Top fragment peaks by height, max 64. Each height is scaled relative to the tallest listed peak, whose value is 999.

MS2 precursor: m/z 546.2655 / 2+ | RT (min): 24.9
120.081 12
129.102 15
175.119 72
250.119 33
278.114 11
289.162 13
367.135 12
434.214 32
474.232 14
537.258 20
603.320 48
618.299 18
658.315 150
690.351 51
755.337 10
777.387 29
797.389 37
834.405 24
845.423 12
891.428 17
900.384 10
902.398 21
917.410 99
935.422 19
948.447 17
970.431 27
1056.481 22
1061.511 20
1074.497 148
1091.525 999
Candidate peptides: {"NYRPSPSDR": 0.98}
Matched intensity: 74%
Measured neutral mass: 1090.516 Da
Order not shown by the fragments: N1-Y2, P4-S5, P6-D8
Peak assignments:
m/z 175.12: y1
m/z 250.12: a2
m/z 278.11: b2
m/z 434.21: b3
m/z 474.23: y4
m/z 537.26: precursor-H2O++
m/z 618.30: b5
m/z 658.32: y6
m/z 797.39: y7-NH3
m/z 900.38: b8-NH3
m/z 917.41: b8
m/z 1091.53: precursor

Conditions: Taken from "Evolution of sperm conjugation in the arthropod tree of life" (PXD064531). Enzyme: trypsin. Instrument used: Orbitrap Fusion Lumos.